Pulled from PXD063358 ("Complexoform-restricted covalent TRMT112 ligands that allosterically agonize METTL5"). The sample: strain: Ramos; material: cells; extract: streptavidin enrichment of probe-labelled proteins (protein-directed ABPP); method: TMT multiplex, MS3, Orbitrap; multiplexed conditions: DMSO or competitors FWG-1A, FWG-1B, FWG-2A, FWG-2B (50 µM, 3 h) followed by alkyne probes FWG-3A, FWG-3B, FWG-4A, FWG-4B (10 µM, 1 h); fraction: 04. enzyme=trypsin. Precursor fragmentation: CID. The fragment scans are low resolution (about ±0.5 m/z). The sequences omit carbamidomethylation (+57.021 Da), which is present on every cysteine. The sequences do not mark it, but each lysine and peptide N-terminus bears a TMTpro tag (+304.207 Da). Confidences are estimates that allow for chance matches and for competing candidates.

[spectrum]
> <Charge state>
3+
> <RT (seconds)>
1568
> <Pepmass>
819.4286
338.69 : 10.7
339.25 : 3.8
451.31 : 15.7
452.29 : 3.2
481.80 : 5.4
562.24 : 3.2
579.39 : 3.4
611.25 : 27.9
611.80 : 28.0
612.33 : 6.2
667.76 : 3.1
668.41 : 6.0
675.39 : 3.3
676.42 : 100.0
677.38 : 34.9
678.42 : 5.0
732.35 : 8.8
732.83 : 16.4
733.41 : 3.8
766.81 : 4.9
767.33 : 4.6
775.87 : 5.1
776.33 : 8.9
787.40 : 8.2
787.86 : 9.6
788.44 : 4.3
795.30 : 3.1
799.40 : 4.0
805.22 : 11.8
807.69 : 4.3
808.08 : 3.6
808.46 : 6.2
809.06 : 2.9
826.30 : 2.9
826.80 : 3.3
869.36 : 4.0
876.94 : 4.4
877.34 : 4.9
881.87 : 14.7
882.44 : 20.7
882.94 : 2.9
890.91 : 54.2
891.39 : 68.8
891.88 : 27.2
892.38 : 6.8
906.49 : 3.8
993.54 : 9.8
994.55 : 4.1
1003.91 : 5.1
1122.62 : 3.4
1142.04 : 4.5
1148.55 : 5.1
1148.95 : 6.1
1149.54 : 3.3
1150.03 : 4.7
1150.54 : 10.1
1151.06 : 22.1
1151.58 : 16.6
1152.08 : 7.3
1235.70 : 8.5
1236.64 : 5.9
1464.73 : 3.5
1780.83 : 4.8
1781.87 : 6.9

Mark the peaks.
451.31 y1 +K, 579.39 y2 +Q, 676.42 y3 +P, 338.69 y3²⁺, 993.54 y6 +STE, 1122.62 y7 +E, 1235.70 y8 +I, 481.80 b6²⁺, 611.80 b9²⁺ +GSD, 667.76 b10²⁺ +I, 732.83 b11²⁺ +E, 776.33 b12²⁺ +S, 1780.83 b14 +TE, 891.39 b14²⁺, 787.40 y4-H2O, 881.87 b14-H2O²⁺, 452.29 y1 M+1, 677.38 y3 M+1, 1236.64 y8 M+1

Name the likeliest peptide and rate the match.
- SRPTSEGSDIESTEPQK	0.99

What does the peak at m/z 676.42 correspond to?
m/z 676.42, ion y3, the last 3 residues (PQK), charge 1+.